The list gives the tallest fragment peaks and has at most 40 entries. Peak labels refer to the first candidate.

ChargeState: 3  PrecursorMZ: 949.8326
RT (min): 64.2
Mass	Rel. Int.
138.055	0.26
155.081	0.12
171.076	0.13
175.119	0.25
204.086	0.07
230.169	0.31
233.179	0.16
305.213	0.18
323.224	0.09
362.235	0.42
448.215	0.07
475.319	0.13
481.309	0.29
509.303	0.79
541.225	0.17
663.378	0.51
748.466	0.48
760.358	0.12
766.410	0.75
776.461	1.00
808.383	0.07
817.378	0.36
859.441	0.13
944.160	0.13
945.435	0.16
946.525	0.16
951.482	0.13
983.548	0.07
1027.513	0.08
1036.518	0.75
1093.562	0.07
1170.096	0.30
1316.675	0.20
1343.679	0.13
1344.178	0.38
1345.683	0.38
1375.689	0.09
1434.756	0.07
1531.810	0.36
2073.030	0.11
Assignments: y1 175.119, y4 448.215, y8 760.358, y9 817.378, y10 945.435, y12 1434.756, y13 1531.810, y13^2+ 766.410, y15^2+ 859.441, y17^2+ 951.482, y19^2+ 1036.518, y22^2+ 1170.096, b1 362.235, b2 509.303, b4 663.378, b5 776.461, b7 946.525, b11 1316.675, y19-18^2+ 1027.513, a2 481.309, a5 748.466, precursor-17^3+ 944.160, internal-PG 155.081, internal-P(ox)G 171.076, internal-P(ox)GPSGE 541.225, whole tag 305.213
Sequences that fit:
  (tmtpro)-GFPGLP(ox)GPSGEPGK(tmtpro)QGPSGASGER, 0.75
  something unlisted, 0.25

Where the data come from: Species sampled: Homo sapiens. For digestion, trypsin was used. Note that the data were acquired on Orbitrap Exploris 480 with HCD fragmentation.